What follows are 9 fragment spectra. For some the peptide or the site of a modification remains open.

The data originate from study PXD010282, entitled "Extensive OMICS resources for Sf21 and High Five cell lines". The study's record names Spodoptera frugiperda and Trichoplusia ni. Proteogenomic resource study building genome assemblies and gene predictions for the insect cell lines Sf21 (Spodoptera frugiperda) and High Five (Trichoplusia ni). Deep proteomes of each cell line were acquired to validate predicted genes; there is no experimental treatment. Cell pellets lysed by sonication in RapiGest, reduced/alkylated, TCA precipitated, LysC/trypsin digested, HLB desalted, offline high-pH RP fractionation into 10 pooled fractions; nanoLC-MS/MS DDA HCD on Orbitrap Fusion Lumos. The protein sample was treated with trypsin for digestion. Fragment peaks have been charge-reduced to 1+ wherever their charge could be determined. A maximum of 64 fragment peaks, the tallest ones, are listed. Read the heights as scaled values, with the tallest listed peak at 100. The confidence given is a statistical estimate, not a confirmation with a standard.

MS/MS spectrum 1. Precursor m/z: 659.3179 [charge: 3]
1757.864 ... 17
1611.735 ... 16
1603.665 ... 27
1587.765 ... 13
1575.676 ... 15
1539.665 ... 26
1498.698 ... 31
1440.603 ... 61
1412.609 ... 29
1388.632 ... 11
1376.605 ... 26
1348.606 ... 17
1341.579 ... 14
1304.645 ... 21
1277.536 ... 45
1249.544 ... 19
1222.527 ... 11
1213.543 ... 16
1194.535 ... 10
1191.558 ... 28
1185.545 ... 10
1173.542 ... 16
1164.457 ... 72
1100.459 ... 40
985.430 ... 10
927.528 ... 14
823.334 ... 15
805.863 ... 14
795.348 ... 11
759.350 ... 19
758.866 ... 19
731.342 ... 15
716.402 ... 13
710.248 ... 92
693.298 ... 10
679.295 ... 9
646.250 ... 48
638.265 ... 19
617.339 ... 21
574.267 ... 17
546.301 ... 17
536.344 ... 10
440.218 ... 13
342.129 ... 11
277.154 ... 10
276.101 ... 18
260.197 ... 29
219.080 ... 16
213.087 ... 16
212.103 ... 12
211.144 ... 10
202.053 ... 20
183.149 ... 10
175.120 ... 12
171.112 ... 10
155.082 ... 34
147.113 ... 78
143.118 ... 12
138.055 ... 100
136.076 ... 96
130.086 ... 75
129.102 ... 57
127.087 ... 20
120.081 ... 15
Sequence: AM[Oxidation]GLAPDLPEDLYYLIK plus a calcium ion in place of two protons (+37.947 Da), site not determined
Reliability: probable, 90%
Interpreted peaks: 129.102 y_1-H2O | 130.086 y_1-NH3 | 136.076 imm Y | 143.118 int GL-CO | 147.113 y_1 | 155.082 b_2-CH4SO | 171.112 int GL | 183.149 int LP-CO | 211.144 int LP | 212.103 b_3-CH4SO | 219.080 b_2 | 260.197 y_2 | 276.101 b_3 | 277.154 int LY | 342.129 int PED | 440.218 int LYY | 536.344 y_4 | 646.250 b_7-CH4SO | 710.248 b_7 | 758.866 y_12++ | 823.334 b_8 | 985.430 b_10-CH4SO | 1100.459 b_11-CH4SO | 1164.457 b_11 | 1213.543 b_12-CH4SO | 1249.544 a_12 | 1277.536 b_12 | 1376.605 b_13-CH4SO | 1412.609 a_13 | 1440.603 b_13 | 1539.665 b_14-CH4SO | 1575.676 a_14 | 1587.765 y_13 | 1603.665 b_14 | 1757.864 y_15

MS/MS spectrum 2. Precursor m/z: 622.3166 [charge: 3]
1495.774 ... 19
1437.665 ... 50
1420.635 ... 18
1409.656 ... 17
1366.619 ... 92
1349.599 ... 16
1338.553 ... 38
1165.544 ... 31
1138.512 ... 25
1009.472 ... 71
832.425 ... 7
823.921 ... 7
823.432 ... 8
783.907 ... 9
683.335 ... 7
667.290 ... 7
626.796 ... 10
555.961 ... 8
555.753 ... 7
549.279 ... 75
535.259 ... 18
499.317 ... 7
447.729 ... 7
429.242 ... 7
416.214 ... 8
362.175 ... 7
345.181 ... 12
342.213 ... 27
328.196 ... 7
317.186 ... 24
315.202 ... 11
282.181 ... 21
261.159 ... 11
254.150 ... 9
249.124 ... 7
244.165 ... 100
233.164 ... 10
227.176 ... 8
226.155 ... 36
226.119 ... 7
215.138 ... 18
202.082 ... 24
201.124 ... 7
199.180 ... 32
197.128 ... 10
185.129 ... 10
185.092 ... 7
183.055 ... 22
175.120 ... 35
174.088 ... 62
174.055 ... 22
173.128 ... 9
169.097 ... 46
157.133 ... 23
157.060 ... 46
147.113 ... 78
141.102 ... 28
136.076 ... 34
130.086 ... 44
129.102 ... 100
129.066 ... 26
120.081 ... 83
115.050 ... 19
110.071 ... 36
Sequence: NSPAIIFIDELDAIAPK with a calcium ion in place of two protons (+37.947 Da) (unlocalised)
Reliability: probable, 90%
Interpreted peaks: 120.081 imm F | 129.102 y_1-H2O | 130.086 y_1-NH3 | 141.102 int PA-CO | 147.113 y_1 | 157.133 int AI-CO | 169.097 int PA | 174.088 a_2 | 185.092 int SP | 185.129 int AI | 199.180 int II-CO | 202.082 b_2 | 226.155 y_2-H2O | 227.176 int II | 233.164 int IF-CO | 244.165 y_2 | 261.159 int IF | 282.181 int PAI | 315.202 y_3 | 499.317 y_5 | 626.796 y_11-NH3++ | 683.335 y_12-NH3++ | 783.907 y_14++ | 823.432 y_15-H2O++ | 823.921 y_15-NH3++ | 832.425 y_15++ | 1009.472 b_9 | 1138.512 b_10 | 1349.599 b_12-NH3 | 1366.619 b_12 | 1409.656 a_13 | 1420.635 b_13-NH3 | 1437.665 b_13 | 1495.774 y_13

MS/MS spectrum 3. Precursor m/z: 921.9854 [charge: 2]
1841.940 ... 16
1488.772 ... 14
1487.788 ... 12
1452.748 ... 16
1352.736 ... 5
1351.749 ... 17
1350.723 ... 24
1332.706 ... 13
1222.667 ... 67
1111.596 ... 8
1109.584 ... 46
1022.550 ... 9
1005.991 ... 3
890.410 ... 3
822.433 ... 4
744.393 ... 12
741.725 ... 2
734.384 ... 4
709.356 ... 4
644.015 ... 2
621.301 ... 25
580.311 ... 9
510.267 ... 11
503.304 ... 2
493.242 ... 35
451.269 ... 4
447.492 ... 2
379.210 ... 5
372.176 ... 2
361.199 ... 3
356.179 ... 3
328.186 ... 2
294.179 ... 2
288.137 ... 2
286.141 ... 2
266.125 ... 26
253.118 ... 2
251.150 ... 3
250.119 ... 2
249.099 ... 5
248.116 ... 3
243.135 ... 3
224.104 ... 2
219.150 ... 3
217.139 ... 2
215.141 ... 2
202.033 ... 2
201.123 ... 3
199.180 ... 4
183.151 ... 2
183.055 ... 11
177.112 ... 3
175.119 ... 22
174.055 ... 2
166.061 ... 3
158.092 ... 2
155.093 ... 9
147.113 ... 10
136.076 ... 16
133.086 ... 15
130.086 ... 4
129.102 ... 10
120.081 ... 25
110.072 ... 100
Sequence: [Formyl]-DVIHQLSVTLEELYR
Reliability: likely, 80%
Interpreted peaks: 110.072 imm H | 136.076 imm Y | 158.092 y_1-NH3 | 175.119 y_1 | 201.123 int LS | 215.141 int TL | 243.135 int LE | 251.150 int IH | 266.125 int HQ | 328.186 a_3 | 356.179 b_3 | 372.176 int LEE | 379.210 int IHQ | 451.269 y_3 | 493.242 b_4 | 580.311 y_4 | 621.301 b_5 | 709.356 y_5 | 734.384 b_6 | 744.393 y_12++ | 822.433 y_6 | 1022.550 y_8 | 1109.584 y_9 | 1222.667 y_10 | 1332.706 y_11-H2O | 1350.723 y_11 | 1487.788 y_12 | 1488.772 b_13-NH3

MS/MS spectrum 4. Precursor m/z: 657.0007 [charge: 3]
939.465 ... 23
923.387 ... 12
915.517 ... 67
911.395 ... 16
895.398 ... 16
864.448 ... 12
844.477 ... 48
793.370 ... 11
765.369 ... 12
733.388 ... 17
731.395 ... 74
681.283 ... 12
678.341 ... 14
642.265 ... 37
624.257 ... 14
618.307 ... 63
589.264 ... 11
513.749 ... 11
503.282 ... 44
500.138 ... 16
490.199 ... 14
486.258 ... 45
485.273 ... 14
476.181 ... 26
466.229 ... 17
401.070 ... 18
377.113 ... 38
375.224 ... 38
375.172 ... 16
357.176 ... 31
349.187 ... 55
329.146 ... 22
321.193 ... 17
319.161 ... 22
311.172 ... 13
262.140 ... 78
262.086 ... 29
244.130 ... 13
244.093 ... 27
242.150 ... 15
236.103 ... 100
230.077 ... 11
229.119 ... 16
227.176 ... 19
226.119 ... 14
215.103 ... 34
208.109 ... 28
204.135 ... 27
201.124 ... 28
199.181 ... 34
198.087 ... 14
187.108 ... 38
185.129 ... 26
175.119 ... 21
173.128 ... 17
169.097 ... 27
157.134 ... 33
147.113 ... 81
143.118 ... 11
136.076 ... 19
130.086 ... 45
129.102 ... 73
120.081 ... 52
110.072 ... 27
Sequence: no confident match

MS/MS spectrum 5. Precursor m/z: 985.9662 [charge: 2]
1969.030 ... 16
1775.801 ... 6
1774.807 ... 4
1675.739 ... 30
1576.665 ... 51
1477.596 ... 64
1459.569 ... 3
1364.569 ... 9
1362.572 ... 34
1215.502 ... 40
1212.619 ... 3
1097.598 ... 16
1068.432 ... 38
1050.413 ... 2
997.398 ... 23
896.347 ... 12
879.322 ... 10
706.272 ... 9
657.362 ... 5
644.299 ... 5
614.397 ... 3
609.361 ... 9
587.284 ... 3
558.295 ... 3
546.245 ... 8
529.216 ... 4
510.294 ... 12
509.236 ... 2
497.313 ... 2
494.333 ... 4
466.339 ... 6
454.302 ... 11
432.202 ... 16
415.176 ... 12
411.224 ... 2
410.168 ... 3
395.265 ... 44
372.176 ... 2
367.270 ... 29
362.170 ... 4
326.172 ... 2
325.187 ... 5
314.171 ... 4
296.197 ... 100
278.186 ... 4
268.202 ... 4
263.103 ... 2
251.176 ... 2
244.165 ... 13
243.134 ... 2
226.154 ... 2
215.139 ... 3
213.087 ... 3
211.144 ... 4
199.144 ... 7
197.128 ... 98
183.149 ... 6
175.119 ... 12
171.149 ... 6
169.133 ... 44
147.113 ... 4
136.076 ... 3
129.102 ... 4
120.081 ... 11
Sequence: VPVVVDFFATW[Trp->Kynurenin]C[Carbamidomethyl]NPC[Carbamidomethyl]R
Reliability: probable, 90%
Monoisotopic mass: 1969.9179 Da
Interpreted peaks: 120.081 imm F | 169.133 a_2 | 171.149 int VV-CO | 175.119 y_1 | 197.128 b_2 | 199.144 int VV | 263.103 int DF | 268.202 a_3 | 278.186 b_3-H2O | 296.197 b_3 | 314.171 int VVD | 362.170 int VDF | 367.270 a_4 | 395.265 b_4 | 410.168 int DFF | 415.176 y_3-NH3 | 432.202 y_3 | 466.339 a_5 | 494.333 b_5 | 509.236 int VDFF | 510.294 int PVVVD | 529.216 y_4-NH3 | 546.245 y_4 | 609.361 b_6 | 657.362 int PVVVDF | 706.272 y_5 | 879.322 y_6-NH3 | 896.347 y_6 | 997.398 y_7 | 1068.432 y_8 | 1215.502 y_9 | 1362.572 y_10 | 1477.596 y_11 | 1576.665 y_12 | 1675.739 y_13 | 1774.807 y_14 | 1775.801 y_14 M+1

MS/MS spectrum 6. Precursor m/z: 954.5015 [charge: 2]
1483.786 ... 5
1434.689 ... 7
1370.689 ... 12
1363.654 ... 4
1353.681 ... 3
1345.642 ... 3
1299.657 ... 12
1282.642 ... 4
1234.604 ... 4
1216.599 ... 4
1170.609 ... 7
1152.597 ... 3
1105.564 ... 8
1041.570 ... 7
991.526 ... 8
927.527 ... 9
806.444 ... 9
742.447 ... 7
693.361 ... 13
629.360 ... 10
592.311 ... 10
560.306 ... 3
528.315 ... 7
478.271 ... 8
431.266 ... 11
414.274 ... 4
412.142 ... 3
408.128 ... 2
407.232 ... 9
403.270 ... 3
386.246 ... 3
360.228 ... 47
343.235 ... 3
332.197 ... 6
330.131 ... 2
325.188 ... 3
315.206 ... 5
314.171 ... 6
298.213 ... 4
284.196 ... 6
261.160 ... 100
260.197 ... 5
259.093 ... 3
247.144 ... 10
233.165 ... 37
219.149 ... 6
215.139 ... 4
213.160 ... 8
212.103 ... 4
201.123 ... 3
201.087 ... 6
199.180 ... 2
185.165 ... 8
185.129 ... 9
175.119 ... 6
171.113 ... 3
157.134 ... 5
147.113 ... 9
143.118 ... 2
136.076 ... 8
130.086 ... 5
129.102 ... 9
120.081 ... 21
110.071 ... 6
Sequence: IFVLAEENGQLTNAM[Oxidation]LK with an M+1 precursor
Reliability: confident, 99%
Monoisotopic mass: 1905.9870 Da
Interpreted peaks: 120.081 imm F | 129.102 y_1-H2O | 130.086 y_1-NH3 | 147.113 y_1 | 157.134 int LA-CO | 185.129 int LA | 185.165 int VL-CO | 201.087 int AE | 213.160 int VL | 215.139 int LT | 219.149 int FV-CO | 233.165 a_2 | 247.144 int FV | 259.093 int EE | 260.197 y_2 | 261.160 b_2 | 284.196 int VLA | 314.171 int LAE | 330.131 int AEE | 343.235 y_3-CH4SO | 360.228 b_3 | 407.232 y_3 | 414.274 y_4-CH4SO | 431.266 int FVLA | 478.271 y_4 | 528.315 y_5-CH4SO | 592.311 y_5 | 629.360 y_6-CH4SO | 693.361 y_6 | 742.447 y_7-CH4SO | 806.444 y_7 | 927.527 y_9-CH4SO | 991.526 y_9 | 1041.570 y_10-CH4SO | 1105.564 y_10 | 1170.609 y_11-CH4SO | 1216.599 y_11-H2O | 1234.604 y_11 | 1299.657 y_12-CH4SO | 1345.642 y_12-H2O | 1363.654 y_12 | 1370.689 y_13-CH4SO | 1434.689 y_13

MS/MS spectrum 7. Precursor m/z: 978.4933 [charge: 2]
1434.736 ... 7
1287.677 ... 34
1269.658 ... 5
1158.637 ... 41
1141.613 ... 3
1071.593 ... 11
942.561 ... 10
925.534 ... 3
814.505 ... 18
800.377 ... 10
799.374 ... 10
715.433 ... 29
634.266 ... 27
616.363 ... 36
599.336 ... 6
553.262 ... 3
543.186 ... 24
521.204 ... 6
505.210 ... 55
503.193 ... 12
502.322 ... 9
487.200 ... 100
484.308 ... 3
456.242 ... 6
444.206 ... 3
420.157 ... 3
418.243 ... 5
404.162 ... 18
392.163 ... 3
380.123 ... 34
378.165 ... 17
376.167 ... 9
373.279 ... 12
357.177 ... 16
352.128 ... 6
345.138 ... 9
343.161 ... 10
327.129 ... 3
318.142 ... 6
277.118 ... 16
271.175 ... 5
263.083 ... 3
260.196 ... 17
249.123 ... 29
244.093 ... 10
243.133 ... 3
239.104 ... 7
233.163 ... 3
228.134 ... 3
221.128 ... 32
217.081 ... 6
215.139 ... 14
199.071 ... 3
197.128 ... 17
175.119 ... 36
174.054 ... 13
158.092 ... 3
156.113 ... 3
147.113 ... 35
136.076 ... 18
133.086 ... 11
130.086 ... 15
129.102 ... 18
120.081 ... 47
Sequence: C[Carbamidomethyl]FITFESEQVVNELLK
Reliability: confident, 99%
Monoisotopic mass: 1954.9710 Da
Interpreted peaks: 120.081 imm F | 129.102 y_1-H2O | 130.086 y_1-NH3 | 147.113 y_1 | 260.196 y_2 | 327.129 int SEQ-H2O | 343.161 int VNE | 345.138 int SEQ | 357.177 int EQV | 373.279 y_3 | 378.165 int TFE | 444.206 int SEQV | 456.242 int EQVV | 484.308 y_4-H2O | 502.322 y_4 | 599.336 y_5-NH3 | 616.363 y_5 | 715.433 y_6 | 814.505 y_7 | 925.534 y_8-NH3 | 942.561 y_8 | 1071.593 y_9 | 1141.613 y_10-NH3 | 1158.637 y_10 | 1269.658 y_11-H2O | 1287.677 y_11 | 1434.736 y_12

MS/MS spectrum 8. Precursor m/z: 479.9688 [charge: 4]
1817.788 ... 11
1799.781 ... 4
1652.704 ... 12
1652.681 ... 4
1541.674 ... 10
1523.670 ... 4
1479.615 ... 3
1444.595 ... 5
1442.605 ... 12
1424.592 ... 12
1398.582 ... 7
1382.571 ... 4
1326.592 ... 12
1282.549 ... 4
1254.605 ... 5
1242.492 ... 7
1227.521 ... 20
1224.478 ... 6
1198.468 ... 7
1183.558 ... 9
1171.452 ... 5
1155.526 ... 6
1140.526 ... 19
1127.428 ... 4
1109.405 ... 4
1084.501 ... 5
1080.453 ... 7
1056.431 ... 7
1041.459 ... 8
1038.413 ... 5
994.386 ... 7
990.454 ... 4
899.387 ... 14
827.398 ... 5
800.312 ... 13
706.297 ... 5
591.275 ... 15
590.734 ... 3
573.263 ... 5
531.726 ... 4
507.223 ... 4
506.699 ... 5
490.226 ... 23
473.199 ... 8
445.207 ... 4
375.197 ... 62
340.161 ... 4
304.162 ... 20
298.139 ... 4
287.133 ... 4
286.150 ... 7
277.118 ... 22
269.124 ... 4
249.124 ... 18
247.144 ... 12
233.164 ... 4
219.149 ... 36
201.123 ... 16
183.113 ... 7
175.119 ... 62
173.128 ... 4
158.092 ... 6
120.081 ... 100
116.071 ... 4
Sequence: VFEVSLADLQADTDAER + a calcium ion in place of two protons (+37.947 Da) (site open)
Reliability: probable, 90%
Interpreted peaks: 120.081 imm F | 158.092 y_1-NH3 | 173.128 int SL-CO | 175.119 y_1 | 183.113 int SL-H2O | 201.123 int SL | 219.149 a_2 | 247.144 b_2 | 249.124 int FE-CO | 277.118 int FE | 286.150 y_2-H2O | 287.133 y_2-NH3 | 304.162 y_2 | 375.197 y_3 | 473.199 y_4-NH3 | 490.226 y_4 | 573.263 y_5-H2O | 591.275 y_5 | 706.297 y_6 | 899.387 b_8 | 1140.526 b_10 | 1171.452 y_10 | 1224.478 y_11-H2O | 1242.492 y_11 | 1326.592 b_12 | 1424.592 y_13-H2O | 1442.605 y_13 | 1523.670 y_14-H2O | 1541.674 y_14 | 1652.704 y_15-H2O | 1799.781 y_16-H2O | 1817.788 y_16

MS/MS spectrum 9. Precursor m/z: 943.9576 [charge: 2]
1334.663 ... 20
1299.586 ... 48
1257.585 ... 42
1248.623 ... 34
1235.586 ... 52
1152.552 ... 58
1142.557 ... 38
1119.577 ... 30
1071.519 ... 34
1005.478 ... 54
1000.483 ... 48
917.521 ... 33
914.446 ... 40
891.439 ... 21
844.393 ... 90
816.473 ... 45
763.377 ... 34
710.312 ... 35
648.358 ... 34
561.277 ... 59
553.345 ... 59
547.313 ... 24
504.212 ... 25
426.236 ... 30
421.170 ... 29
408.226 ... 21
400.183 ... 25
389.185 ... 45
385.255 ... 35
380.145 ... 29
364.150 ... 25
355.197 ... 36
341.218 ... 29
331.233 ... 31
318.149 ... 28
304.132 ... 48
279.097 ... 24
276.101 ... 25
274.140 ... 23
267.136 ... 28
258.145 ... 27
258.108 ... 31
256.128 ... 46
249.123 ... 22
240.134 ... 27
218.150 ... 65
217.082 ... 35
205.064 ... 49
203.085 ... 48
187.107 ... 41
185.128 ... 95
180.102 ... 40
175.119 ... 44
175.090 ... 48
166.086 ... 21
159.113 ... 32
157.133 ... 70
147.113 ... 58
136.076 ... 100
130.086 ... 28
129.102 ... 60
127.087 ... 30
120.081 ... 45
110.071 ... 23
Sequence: LM[Oxidation]GALQDAAGVGPEPAW[Dioxidation]R
Reliability: probable, 85%
Monoisotopic mass: 1885.8992 Da
Interpreted peaks: 175.119 y_1 | 318.149 b_3 | 389.185 b_4 | 561.277 y_4 | 844.393 y_7 | 1000.483 y_9 | 1071.519 y_10 | 1142.557 y_11 | 1257.585 y_12